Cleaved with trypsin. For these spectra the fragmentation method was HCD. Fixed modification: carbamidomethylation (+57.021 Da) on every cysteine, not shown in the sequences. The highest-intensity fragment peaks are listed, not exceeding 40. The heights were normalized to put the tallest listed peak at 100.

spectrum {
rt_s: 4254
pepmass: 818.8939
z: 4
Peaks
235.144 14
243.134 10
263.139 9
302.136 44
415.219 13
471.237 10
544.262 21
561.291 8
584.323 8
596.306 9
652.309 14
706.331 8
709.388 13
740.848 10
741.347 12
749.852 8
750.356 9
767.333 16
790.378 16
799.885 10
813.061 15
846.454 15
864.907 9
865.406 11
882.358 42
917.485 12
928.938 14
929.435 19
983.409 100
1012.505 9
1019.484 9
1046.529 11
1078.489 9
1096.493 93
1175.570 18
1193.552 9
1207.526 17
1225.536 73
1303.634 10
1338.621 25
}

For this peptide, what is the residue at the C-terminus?
That is lysine (K).

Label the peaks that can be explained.
235.144: a2, 263.139: b2, 302.136: internal-DSV, 415.219: y7-NH3²⁺, 471.237: b4, 584.323: b5, 596.306: y5, 652.309: y11²⁺, 706.331: b11²⁺, 709.388: y6, 740.848: b12-H2O²⁺, 741.347: b12-NH3²⁺, 749.852: b12²⁺, 750.356: b12²⁺ isotope, 790.378: b13-H2O²⁺, 846.454: y7, 864.907: b14²⁺, 865.406: b14²⁺ isotope, 917.485: y8, 928.938: b15²⁺, 929.435: b15²⁺ isotope, 1012.505: b8, 1046.529: y9, 1175.570: y10, 1303.634: y11

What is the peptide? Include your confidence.
VYAHIYHQHFDSVMQLQEEAHLNTSFK
Estimated confidence: 99%

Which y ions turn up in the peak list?
y5, y6, y7, y8, y9, y10 and y11.

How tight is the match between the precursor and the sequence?
The calculated value is m/z 818.8950, and the resulting error is -1.4 ppm.